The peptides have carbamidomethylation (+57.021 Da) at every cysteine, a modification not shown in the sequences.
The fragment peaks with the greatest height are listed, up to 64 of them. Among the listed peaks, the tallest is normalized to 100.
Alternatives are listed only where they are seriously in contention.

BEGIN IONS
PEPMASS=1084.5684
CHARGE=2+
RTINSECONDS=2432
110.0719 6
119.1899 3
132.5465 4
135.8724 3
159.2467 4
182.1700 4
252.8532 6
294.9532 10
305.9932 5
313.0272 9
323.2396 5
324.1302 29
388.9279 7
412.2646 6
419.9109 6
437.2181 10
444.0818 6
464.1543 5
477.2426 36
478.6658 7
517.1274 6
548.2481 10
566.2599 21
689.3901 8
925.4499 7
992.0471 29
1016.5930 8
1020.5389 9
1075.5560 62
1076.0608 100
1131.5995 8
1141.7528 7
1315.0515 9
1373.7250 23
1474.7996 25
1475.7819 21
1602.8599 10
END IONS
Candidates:
  EGHLEKTEIDEVVLVGGSTR - 0.90
Matched intensity: 67%; Protein: Heat shock 70 kDa protein 13 (HSPA13, P48723); Taxon: Homo sapiens
Labelled peaks:
precursor-NH3^2+ 1076.06
precursor-H2O^2+ 1075.56
y5 477.24
b3 324.13
y14 1474.80
y13 1373.73
b5 566.26
b5-H2O 548.25
b4 437.22
y15 1602.86
y11 1131.60
y7 689.39
y10 1016.59
immonium H 110.07

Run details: Sample source (organism): Homo sapiens. Proteolysis: trypsin. Fragmentation was done with HCD.